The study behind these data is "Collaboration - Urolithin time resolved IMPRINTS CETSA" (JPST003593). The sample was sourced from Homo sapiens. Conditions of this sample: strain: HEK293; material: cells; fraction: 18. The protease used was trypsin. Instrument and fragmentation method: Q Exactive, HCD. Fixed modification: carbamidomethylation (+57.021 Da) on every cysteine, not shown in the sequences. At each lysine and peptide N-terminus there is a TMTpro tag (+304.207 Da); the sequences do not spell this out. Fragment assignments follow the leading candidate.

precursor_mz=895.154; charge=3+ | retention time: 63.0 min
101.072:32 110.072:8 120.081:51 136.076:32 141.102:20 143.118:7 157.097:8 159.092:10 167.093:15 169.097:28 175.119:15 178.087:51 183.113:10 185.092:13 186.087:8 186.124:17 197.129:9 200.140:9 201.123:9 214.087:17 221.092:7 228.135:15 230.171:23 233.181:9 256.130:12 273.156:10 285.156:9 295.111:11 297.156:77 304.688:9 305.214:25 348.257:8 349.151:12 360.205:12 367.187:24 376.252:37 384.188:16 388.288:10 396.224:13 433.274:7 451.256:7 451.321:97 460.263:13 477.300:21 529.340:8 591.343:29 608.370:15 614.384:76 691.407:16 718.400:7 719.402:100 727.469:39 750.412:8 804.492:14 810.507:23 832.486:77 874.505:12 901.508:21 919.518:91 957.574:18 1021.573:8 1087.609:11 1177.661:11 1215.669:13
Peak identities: y_1+ at 451.321; y_2+ at 614.384; y_3+ at 727.469; y_4+ at 874.505; y_5+ at 1021.573; b_1+ at 376.252; b_2+ at 477.300; b_3+ at 591.343; b_4+ at 719.402; b_5+ at 832.486; b_6+ at 919.518; b_8+ at 1087.609; b_9+ at 1215.669; y_4-CH4SO+ at 810.507; y_5-CH4SO+ at 957.574; y_7-CH4SO+ at 1177.661; b_6-H2O+ at 901.508; a_1+ at 348.257; a_4+ at 691.407; a_5+ at 804.492; internal PA-CO at 141.102; internal SP-CO at 157.097; internal PA at 169.097; internal IS-H2O at 183.113; internal SP at 185.092; internal QG at 186.087; internal QV-CO at 200.140; internal IS at 201.123; internal GY at 221.092; internal QV at 228.135; internal SPA at 256.130; internal VQG at 285.156; internal FM(ox) at 295.111; internal PAQ at 297.156; internal QGY at 349.151; internal SPAQ at 384.188; internal PAQV at 396.224; imm Q at 101.072; imm F at 120.081; imm Y at 136.076; tag ion at 305.214
Ranking:
1) ATNQISPAQVQGYFM(ox)LYK, probability 99%
Modifications: oxidation on M15
Chemical formula: C110[13C]14H193N25[15N]4O34S
Calculated mass: 2682.4337 Da
Share of listed intensity explained: 78%
Protein match: Mitochondrial chaperone BCS1 (BCS1L, Q9Y276)
Organism: Homo sapiens
Residues the ladder does not order: P7-A8, V10-Y13